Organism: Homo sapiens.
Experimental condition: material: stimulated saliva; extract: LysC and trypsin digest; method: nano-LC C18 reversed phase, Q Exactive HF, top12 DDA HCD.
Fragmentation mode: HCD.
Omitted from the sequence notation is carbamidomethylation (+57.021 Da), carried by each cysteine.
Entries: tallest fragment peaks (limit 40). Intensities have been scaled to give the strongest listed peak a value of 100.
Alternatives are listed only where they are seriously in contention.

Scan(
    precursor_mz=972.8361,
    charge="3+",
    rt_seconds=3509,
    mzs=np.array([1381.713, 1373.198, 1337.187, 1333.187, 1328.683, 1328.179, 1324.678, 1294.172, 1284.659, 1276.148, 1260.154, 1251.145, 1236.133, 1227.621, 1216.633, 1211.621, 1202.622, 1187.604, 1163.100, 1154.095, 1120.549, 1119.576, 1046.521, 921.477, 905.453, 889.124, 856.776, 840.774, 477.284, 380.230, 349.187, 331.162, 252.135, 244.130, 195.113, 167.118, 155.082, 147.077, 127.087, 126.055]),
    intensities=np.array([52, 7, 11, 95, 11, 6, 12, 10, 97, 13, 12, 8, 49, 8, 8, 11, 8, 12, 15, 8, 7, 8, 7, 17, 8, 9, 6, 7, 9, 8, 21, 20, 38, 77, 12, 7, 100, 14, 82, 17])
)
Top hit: GPPPPPPGKPQGPPPQGGRPQGPPQGQSPQ, probability 90%
Mods: none | Chemical formula: C129H198N40O38 | Share of listed intensity explained: 87% | Source protein: Salivary acidic proline-rich phosphoprotein 1/2 (PRH1, P02810) | Position in protein: 137-166 | Organism: Homo sapiens | Order taken from the database: G1-P2, P7-K9, P10-G12, P13-R19, P20-Q27
What each peak is: 155.082 = b2, 1284.659 = y26++, 1333.187 = y27++, 127.087 = a2, 244.130 = y2, 1381.713 = y28++, 1236.133 = y25++, 252.135 = b3, 349.187 = b4, 331.162 = y3, 921.477 = y28+++, 147.077 = y1, 1276.148 = y26-NH3++, 1187.604 = y24++, 1324.678 = y27-NH3++, 195.113 = internal PP, 1337.187 = b28++, 1328.683 = b28-NH3++, 889.124 = y27+++, 477.284 = internal PPPGK, 1227.621 = y25-NH3++, 905.453 = y18++, 380.230 = internal PPGK, 1120.549 = y11, 1046.521 = y21++, 167.118 = internal PP-CO, 1373.198 = y28-NH3++, 1328.179 = b28-H2O++